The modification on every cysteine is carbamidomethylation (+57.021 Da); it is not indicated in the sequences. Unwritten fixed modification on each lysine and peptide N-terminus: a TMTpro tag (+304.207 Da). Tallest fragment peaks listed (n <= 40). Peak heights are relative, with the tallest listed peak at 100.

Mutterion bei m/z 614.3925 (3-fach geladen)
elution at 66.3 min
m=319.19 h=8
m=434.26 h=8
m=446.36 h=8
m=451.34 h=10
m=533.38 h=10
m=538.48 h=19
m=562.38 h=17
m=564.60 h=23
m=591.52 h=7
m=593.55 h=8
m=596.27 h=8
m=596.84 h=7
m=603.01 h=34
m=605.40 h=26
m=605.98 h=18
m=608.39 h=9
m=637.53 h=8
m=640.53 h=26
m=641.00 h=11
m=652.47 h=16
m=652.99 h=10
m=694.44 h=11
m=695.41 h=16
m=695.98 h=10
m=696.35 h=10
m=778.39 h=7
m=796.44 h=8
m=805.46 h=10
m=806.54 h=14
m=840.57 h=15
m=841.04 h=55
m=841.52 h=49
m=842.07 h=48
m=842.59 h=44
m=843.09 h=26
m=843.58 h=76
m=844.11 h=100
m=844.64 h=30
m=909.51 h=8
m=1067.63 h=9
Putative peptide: EQPLKVSK (0.99)
Elemental formula: C65[13C]21H148N14[15N]6O22
Calculated mass: 1840.1604 Da
Intensity explained: 17%
Cleavages seen: 5 of 7
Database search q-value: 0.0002
Protein: Alpha-1-antiproteinase (SERPINA1, P34955)
Location: 346-353
Taxon: Bos taurus
Measured neutral mass: 1840.156 Da
Order taken from the database: P3-K5
Peaks accounted for: 319.19 (y3++), 434.26 (b1), 451.34 (y1), 538.48 (y2), 562.38 (b2), 603.01 (b5++), 637.53 (y3), 640.53 (y6++), 652.47 (b6++)

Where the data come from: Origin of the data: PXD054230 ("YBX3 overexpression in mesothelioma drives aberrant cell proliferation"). Sample: Homo sapiens. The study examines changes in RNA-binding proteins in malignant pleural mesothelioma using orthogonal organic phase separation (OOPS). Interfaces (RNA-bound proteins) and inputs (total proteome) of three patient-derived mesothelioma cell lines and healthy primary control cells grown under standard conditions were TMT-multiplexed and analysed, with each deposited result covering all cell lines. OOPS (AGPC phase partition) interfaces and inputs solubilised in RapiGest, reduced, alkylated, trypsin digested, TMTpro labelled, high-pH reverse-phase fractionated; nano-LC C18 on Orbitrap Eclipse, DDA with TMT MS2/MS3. Sample details: material: cultured cells; extract: OOPS interface (RNA-bound proteins); mixed conditions: mesothelioma patient-derived cell lines 7T, 8T, 13T and healthy primary control cells. Digestion was done with trypsin. Fragment ions were generated by CID. The fragment scans are low resolution (about ±0.5 m/z).